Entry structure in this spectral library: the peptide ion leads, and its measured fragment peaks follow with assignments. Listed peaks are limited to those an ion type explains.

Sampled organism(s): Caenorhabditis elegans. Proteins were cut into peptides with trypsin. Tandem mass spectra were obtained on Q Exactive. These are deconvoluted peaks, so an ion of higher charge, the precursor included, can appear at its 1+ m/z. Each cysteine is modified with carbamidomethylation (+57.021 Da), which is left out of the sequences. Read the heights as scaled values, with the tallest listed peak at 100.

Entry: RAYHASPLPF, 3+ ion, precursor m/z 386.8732
256.13:3.5 internal ASP
263.14:52.1 y2
264.64:16.7 b4 2+
300.16:13.2 b5 2+
383.19:11.6 b7-H2O 2+
439.73:2.9 b8-H2O 2+
448.74:5.8 b8 2+
528.26:12.3 b4
599.30:3.9 b5
668.33:87.9 b6-H2O
686.34:100.0 b6
783.39:70.5 b7
Match probability: 0.99